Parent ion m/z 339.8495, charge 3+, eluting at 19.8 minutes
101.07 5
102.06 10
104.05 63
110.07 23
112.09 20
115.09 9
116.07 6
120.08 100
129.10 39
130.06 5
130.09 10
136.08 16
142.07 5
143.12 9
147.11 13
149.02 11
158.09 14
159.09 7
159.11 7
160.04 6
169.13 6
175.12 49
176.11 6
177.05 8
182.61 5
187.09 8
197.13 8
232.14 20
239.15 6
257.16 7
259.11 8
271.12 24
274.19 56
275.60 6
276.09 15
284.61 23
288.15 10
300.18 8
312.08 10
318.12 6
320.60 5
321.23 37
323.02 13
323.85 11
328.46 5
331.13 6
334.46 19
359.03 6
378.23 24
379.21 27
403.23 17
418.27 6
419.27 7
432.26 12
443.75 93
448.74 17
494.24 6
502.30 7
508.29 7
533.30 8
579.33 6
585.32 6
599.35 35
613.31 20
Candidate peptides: {"MMRPVEVR": "99%"}
Molecular formula: C42H76N14O11S2
Calculated monoisotopic mass: 1016.5259 Da
Error: +0.7 ppm
Intensity explained: 38%
From protein: Dynein regulatory complex subunit 7 (DRC7, Q8IY82)
Neutral mass: 1016.527 Da
Peak annotations:
y1: 175.12
y2: 274.19
y3: 403.23
y4: 502.30
y5: 599.35
y5^2+: 300.18
y6^2+: 378.23
y7^2+: 443.75
y1-17: 158.09
y2-17: 257.16
Imm-E: 102.06
Imm-M: 104.05
Imm-R-17: 112.09

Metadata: Organism(s): Homo sapiens. Sample conditions: material: ejaculated spermatozoa. Proteins were subjected to digestion with trypsin. Fragmentation by HCD.